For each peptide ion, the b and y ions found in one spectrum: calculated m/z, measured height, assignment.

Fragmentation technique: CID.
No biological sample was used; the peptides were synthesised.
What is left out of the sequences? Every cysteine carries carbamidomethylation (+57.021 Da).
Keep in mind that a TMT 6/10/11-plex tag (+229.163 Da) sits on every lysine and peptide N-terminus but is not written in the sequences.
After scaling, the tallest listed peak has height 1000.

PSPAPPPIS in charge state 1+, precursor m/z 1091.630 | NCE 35
1. mz:316.187, ab:10, label:y3
2. mz:413.239, ab:140, label:y4
3. mz:414.255, ab:80, label:b2
4. mz:510.292, ab:540, label:y5
5. mz:511.308, ab:40, label:b3
6. mz:581.329, ab:30, label:y6
7. mz:582.345, ab:1000, label:b4
8. mz:678.382, ab:30, label:y7
9. mz:679.398, ab:90, label:b5
10. mz:776.450, ab:70, label:b6
11. mz:873.503, ab:30, label:b7
12. mz:986.587, ab:740, label:b8

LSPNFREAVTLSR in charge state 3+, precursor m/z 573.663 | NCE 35
1. mz:175.119, ab:131, label:y1
2. mz:188.121, ab:10, label:y3++
3. mz:262.151, ab:61, label:y2
4. mz:288.179, ab:10, label:y5++
5. mz:343.254, ab:202, label:b1
6. mz:375.235, ab:101, label:y3
7. mz:466.270, ab:10, label:y8++
8. mz:476.283, ab:485, label:y4
9. mz:537.301, ab:252, label:b7++
10. mz:572.819, ab:10, label:b8++
11. mz:575.351, ab:141, label:y5
12. mz:596.825, ab:30, label:y10++
13. mz:641.382, ab:565, label:b4
14. mz:645.352, ab:182, label:y11++
15. mz:646.388, ab:565, label:y6
16. mz:688.868, ab:465, label:y12++
17. mz:729.419, ab:1000, label:b11++
18. mz:772.935, ab:717, label:b12++
19. mz:775.431, ab:636, label:y7
20. mz:788.450, ab:182, label:b5
21. mz:1144.631, ab:10, label:b8
22. mz:1344.747, ab:10, label:b10

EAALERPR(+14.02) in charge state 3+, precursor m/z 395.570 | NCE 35
1. mz:143.597, ab:30, label:y2++
2. mz:189.135, ab:330, label:y1
3. mz:221.648, ab:320, label:y3++
4. mz:286.187, ab:540, label:y2
5. mz:342.711, ab:110, label:y5++
6. mz:359.213, ab:200, label:b1
7. mz:378.230, ab:370, label:y6++
8. mz:413.748, ab:600, label:y7++
9. mz:430.250, ab:310, label:b2
10. mz:442.288, ab:180, label:y3
11. mz:450.261, ab:290, label:b6++
12. mz:498.787, ab:190, label:b7++
13. mz:501.287, ab:1000, label:b3
14. mz:571.331, ab:50, label:y4
15. mz:614.371, ab:280, label:b4
16. mz:684.415, ab:20, label:y5
17. mz:743.414, ab:180, label:b5
18. mz:755.452, ab:10, label:y6

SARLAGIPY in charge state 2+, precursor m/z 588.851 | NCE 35
1. mz:182.081, ab:10, label:y1
2. mz:279.134, ab:910, label:y2
3. mz:317.202, ab:20, label:b1
4. mz:329.216, ab:20, label:b4++
5. mz:364.734, ab:50, label:b5++
6. mz:388.239, ab:20, label:b2
7. mz:392.218, ab:40, label:y3
8. mz:393.245, ab:350, label:b6++
9. mz:449.239, ab:30, label:y4
10. mz:449.787, ab:580, label:b7++
11. mz:498.314, ab:860, label:b8++
12. mz:544.340, ab:40, label:b3
13. mz:657.424, ab:10, label:b4
14. mz:728.462, ab:40, label:b5
15. mz:785.483, ab:160, label:b6
16. mz:789.462, ab:20, label:y7
17. mz:860.499, ab:50, label:y8
18. mz:898.567, ab:1000, label:b7

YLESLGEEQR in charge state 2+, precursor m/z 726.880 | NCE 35
1. mz:303.178, ab:510, label:y2
2. mz:393.234, ab:370, label:b1
3. mz:432.220, ab:230, label:y3
4. mz:506.318, ab:260, label:b2
5. mz:530.767, ab:30, label:y9++
6. mz:561.263, ab:40, label:y4
7. mz:618.284, ab:200, label:y5
8. mz:635.360, ab:660, label:b3
9. mz:722.392, ab:20, label:b4
10. mz:731.368, ab:10, label:y6
11. mz:818.400, ab:620, label:y7
12. mz:835.476, ab:330, label:b5
13. mz:892.498, ab:220, label:b6
14. mz:947.443, ab:370, label:y8
15. mz:1021.540, ab:660, label:b7
16. mz:1060.527, ab:540, label:y9
17. mz:1150.583, ab:1000, label:b8
18. mz:1278.641, ab:220, label:b9

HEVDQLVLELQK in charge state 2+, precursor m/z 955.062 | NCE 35
1. mz:367.229, ab:160, label:b1
2. mz:376.276, ab:160, label:y1
3. mz:476.258, ab:30, label:b6++
4. mz:496.272, ab:240, label:b2
5. mz:504.334, ab:150, label:y2
6. mz:525.793, ab:20, label:b7++
7. mz:582.335, ab:20, label:b8++
8. mz:595.340, ab:170, label:b3
9. mz:617.418, ab:360, label:y3
10. mz:646.856, ab:10, label:b9++
11. mz:710.367, ab:1000, label:b4
12. mz:746.461, ab:260, label:y4
13. mz:767.427, ab:10, label:b11++
14. mz:838.426, ab:340, label:b5
15. mz:859.545, ab:480, label:y5
16. mz:958.613, ab:60, label:y6
17. mz:1050.578, ab:370, label:b7
18. mz:1071.698, ab:160, label:y7
19. mz:1163.662, ab:220, label:b8
20. mz:1199.756, ab:600, label:y8
21. mz:1292.705, ab:260, label:b9
22. mz:1314.783, ab:260, label:y9
23. mz:1405.789, ab:100, label:b10
24. mz:1413.851, ab:220, label:y10
25. mz:1533.847, ab:100, label:b11
26. mz:1542.894, ab:170, label:y11

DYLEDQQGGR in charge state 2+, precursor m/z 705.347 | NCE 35
1. mz:273.143, ab:30, label:y5++
2. mz:289.162, ab:10, label:y3
3. mz:345.197, ab:180, label:b1
4. mz:417.220, ab:10, label:y4
5. mz:508.260, ab:90, label:b2
6. mz:545.279, ab:800, label:y5
7. mz:621.345, ab:130, label:b3
8. mz:660.306, ab:160, label:y6
9. mz:750.387, ab:200, label:b4
10. mz:789.349, ab:70, label:y7
11. mz:865.414, ab:1000, label:b5
12. mz:902.433, ab:80, label:y8
13. mz:993.473, ab:60, label:b6
14. mz:1065.496, ab:200, label:y9
15. mz:1121.531, ab:70, label:b7
16. mz:1178.553, ab:20, label:b8
17. mz:1235.574, ab:50, label:b9

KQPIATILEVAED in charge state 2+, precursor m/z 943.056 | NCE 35
1. mz:549.358, ab:100, label:b6++
2. mz:562.235, ab:10, label:y5
3. mz:587.428, ab:30, label:b1
4. mz:605.900, ab:230, label:b7++
5. mz:662.442, ab:270, label:b8++
6. mz:675.320, ab:20, label:y6
7. mz:715.487, ab:70, label:b2
8. mz:726.963, ab:1000, label:b9++
9. mz:776.497, ab:410, label:b10++
10. mz:788.404, ab:10, label:y7
11. mz:812.016, ab:350, label:b11++
12. mz:812.539, ab:190, label:b3
13. mz:876.537, ab:420, label:b12++
14. mz:889.451, ab:110, label:y8
15. mz:925.624, ab:560, label:b4
16. mz:996.661, ab:40, label:b5
17. mz:1073.573, ab:10, label:y10
18. mz:1097.708, ab:30, label:b6
19. mz:1170.625, ab:10, label:y11
20. mz:1210.792, ab:50, label:b7
21. mz:1298.684, ab:20, label:y12
22. mz:1323.876, ab:40, label:b8
23. mz:1452.919, ab:30, label:b9

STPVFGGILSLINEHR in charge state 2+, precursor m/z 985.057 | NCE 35
1. mz:312.178, ab:308, label:y2
2. mz:317.202, ab:154, label:b1
3. mz:418.250, ab:385, label:b2
4. mz:441.220, ab:385, label:y3
5. mz:555.263, ab:154, label:y4
6. mz:604.841, ab:154, label:y11++
7. mz:614.371, ab:539, label:b4
8. mz:668.347, ab:308, label:y5
9. mz:678.375, ab:231, label:y12++
10. mz:761.440, ab:461, label:b5
11. mz:776.436, ab:231, label:y14++
12. mz:781.432, ab:539, label:y6
13. mz:818.461, ab:615, label:b6
14. mz:826.960, ab:461, label:y15++
15. mz:868.464, ab:539, label:y7
16. mz:875.482, ab:461, label:b7
17. mz:898.001, ab:385, label:b15++
18. mz:988.567, ab:154, label:b8
19. mz:1094.632, ab:154, label:y9
20. mz:1101.651, ab:461, label:b9
21. mz:1151.653, ab:231, label:y10
22. mz:1188.683, ab:539, label:b10
23. mz:1208.675, ab:692, label:y11
24. mz:1301.767, ab:461, label:b11
25. mz:1355.743, ab:385, label:y12
26. mz:1414.851, ab:308, label:b12
27. mz:1454.811, ab:154, label:y13
28. mz:1528.894, ab:154, label:b13
29. mz:1551.864, ab:1000, label:y14
30. mz:1652.912, ab:154, label:y15
31. mz:1657.936, ab:385, label:b14
32. mz:1794.995, ab:539, label:b15